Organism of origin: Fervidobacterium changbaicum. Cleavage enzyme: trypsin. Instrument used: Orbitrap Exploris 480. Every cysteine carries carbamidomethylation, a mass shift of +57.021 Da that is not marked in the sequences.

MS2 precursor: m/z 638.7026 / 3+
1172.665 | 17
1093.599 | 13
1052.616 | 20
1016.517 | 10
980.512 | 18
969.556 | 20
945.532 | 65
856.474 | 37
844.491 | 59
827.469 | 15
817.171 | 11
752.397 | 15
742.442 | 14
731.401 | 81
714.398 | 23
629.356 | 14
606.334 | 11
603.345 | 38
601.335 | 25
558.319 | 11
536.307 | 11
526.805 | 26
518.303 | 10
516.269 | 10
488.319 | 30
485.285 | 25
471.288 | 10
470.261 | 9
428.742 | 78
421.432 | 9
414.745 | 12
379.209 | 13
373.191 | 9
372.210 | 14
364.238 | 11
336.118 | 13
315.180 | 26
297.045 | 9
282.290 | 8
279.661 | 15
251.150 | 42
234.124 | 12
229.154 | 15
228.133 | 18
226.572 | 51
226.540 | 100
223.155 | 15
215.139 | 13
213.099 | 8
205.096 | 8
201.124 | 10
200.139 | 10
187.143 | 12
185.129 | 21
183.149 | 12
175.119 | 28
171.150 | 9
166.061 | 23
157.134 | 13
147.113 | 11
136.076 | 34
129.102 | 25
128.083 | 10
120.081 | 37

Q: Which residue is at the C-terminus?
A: R (arginine).

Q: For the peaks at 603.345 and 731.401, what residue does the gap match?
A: The spacing comes out at 128.056. That corresponds to glutamine (Q), residue mass 128.059.

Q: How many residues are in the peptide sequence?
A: Residue count: 17.

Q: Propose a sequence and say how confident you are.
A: IHIGHALNITIQDILSR
Reliability: almost certain

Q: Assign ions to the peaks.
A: AL-CO internal at 157.13 | y1 at 175.12 | AL internal at 185.13 | IT-CO internal at 187.14 | LN-CO internal at 200.14 | LS internal at 201.12 | IT internal at 215.14 | a2 at 223.16 | LN internal at 228.13 | b2 at 251.15 | b5++ at 279.66 | b6++ at 315.18 | b3 at 364.24 | IGHA internal at 379.21 | b8++ at 428.74 | IQDI internal at 470.26 | y4-NH3 at 471.29 | b9++ at 485.29 | y4 at 488.32 | b10-H2O++ at 526.81 | b5 at 558.32 | y5 at 603.35 | b6 at 629.36 | y6 at 731.40 | b7 at 742.44 | y7-NH3 at 827.47 | y7 at 844.49 | b8 at 856.47 | y8 at 945.53 | b9 at 969.56 | b10-H2O at 1052.62 | y10 at 1172.67